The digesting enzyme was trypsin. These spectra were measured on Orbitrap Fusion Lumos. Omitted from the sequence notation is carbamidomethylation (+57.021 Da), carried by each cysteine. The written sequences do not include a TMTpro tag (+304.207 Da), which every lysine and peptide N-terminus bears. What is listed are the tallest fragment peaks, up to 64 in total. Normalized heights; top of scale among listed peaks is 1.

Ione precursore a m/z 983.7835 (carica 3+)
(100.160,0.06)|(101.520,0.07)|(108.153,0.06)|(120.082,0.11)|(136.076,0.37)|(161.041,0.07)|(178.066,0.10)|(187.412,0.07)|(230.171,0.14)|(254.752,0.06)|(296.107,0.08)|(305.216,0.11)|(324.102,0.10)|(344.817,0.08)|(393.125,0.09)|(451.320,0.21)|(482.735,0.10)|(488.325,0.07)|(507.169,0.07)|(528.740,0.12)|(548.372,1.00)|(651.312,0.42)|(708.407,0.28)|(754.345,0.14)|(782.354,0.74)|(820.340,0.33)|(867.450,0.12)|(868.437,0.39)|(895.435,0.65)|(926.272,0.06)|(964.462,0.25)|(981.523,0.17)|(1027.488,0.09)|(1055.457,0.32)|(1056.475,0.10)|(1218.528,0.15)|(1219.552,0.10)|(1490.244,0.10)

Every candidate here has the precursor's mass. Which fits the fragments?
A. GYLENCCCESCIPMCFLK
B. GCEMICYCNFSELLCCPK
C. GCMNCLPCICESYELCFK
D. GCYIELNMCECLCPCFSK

B: GCEMICYCNFSELLCCPK.

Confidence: good, 90%
Peak labels: 120.082 immonium F, 136.076 immonium Y, 296.107 int CY-CO, 305.216 whole tag, 324.102 int CY, 451.320 y1, 548.372 y2, 651.312 b3, 708.407 y3, 782.354 b4, 868.437 y4, 895.435 b5, 981.523 y5, 1055.457 b6, 1218.528 b7